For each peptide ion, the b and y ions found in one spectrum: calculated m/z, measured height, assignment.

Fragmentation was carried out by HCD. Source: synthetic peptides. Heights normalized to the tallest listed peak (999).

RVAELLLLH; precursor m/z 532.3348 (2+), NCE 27
156.077 836 y1
269.161 215 y2
341.716 26 b6 2+
382.245 46 y3
398.258 53 b7 2+
454.800 13 b8 2+
456.257 22 b4
495.329 14 y4
569.341 41 b5
608.413 15 y5
682.425 176 b6
795.509 423 b7
907.561 8 y8
908.593 999 b8

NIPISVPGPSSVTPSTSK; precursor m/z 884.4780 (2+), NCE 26
228.134 62 b2
325.187 36 b3
438.271 24 b4
519.277 74 y5
572.796 79 y12 2+
620.325 34 y6
624.372 52 b6
770.914 310 y16 2+
990.510 28 y10
1047.532 34 y11
1144.584 999 y12
1243.653 41 y13
1330.685 102 y14
1540.822 73 y16

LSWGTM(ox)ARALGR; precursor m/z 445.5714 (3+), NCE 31
175.119 169 y1
201.123 266 b2
232.140 35 y2
286.685 11 y5 2+
345.224 51 y3
387.203 25 b3
395.721 15 y7 2+
416.262 91 y4
474.756 788 y9 2+
567.795 999 y10 2+
611.311 908 y11 2+

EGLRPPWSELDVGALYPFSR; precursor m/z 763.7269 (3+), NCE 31
175.119 37 y1
187.071 18 b2
253.640 49 y4 2+
277.158 23 b5 2+
300.155 16 b3
335.171 28 y5 2+
409.219 29 y3
456.257 327 b4
462.240 31 b8 2+
506.272 673 y4
526.762 117 b9 2+
583.304 74 b10 2+
640.817 291 b11 2+
669.336 722 y5
690.351 119 b12 2+
718.862 265 b13 2+
754.381 175 b14 2+
782.420 433 y6
810.923 46 b15 2+
836.441 155 b7
853.457 270 y7
892.454 31 b16 2+
910.478 999 y8
917.462 35 y16 2+
923.473 95 b8
995.513 17 y17 2+
1009.547 156 y9
1014.515 17 b18 2+
1052.516 249 b9
1124.573 190 y10
1165.600 71 b10
1237.658 27 y11
1280.627 288 b11
1379.695 39 b12
1436.717 22 b13
1507.754 44 b14
1620.838 16 b15

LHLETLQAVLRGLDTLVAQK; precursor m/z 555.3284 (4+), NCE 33
147.113 164 y1
251.150 238 b2
346.208 298 y3
445.277 293 y4
594.325 536 b5
607.367 417 y11 2+
656.901 513 y12 2+
659.409 148 y6
692.420 999 y13 2+
707.409 298 b6
756.449 642 y14 2+
780.449 195 b14 2+

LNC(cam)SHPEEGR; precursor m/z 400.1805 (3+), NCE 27
175.119 27 y1
228.134 44 b2
232.140 132 y2
294.143 202 y5 2+
361.183 84 y3
362.672 196 y6 2+
406.188 113 y7 2+
486.204 554 y8 2+
490.226 83 y4
543.225 385 y9 2+
587.278 999 y5
724.337 107 y6
811.369 91 y7